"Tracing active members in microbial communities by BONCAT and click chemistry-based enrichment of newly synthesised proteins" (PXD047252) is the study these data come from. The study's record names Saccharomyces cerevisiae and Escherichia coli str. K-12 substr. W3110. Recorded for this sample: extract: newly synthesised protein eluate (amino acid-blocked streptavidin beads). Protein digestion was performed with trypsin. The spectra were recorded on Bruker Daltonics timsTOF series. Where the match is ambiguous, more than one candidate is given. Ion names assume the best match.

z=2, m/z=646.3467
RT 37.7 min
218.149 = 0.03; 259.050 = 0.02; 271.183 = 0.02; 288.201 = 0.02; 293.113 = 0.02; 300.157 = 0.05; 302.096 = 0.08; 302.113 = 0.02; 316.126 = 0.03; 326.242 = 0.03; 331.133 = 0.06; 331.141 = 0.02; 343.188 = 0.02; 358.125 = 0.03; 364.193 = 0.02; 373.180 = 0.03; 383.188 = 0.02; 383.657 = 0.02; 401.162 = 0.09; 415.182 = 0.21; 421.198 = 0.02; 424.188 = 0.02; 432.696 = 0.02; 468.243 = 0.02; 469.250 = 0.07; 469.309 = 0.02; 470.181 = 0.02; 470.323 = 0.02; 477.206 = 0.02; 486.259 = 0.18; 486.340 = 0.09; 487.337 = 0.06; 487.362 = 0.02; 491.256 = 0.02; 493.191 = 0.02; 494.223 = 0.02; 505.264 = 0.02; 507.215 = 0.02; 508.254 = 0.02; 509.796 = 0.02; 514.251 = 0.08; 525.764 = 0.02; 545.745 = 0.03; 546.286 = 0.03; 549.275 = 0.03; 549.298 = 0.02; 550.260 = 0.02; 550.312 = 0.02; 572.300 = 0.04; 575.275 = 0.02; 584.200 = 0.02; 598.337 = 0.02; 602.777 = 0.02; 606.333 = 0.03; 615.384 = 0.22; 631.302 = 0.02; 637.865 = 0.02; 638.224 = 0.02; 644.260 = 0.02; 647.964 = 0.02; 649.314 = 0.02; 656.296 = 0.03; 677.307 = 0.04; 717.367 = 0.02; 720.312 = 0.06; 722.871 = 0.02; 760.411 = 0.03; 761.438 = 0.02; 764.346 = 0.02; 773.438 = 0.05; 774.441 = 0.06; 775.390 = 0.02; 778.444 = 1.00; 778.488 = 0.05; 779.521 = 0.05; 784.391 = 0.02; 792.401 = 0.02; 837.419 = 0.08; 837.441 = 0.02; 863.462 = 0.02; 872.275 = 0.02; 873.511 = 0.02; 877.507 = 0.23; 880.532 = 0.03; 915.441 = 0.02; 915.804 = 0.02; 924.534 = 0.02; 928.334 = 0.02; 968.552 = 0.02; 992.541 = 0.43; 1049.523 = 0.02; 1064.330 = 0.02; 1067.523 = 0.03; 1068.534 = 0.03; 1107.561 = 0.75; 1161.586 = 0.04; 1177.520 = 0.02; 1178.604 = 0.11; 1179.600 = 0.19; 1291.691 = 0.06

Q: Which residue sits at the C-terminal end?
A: R, that is, arginine.

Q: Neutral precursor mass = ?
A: 1290.679 Da, i.e. (m/z − 1.00728) × 2.

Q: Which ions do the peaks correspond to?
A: 778.444 y6 | 1107.561 y9 | 992.541 y8 | 877.507 y7 | 615.384 y5 | 415.182 b4 | 486.259 a5 | 1178.604 y10 | 486.340 y4 | 302.096 internal-ADD | 514.251 b5 | 1291.691 prec | 300.157 b3 | 1161.586 y10-17 | 677.307 b6 | 493.191 internal-DDVY | 469.309 y4-17 | 293.113 internal-YE | 288.201 y2

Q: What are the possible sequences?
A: LADDVYEVVLR
Certainty: 99%

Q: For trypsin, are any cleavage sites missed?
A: Count: 0.

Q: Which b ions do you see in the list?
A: b3, b4, b5 and b6.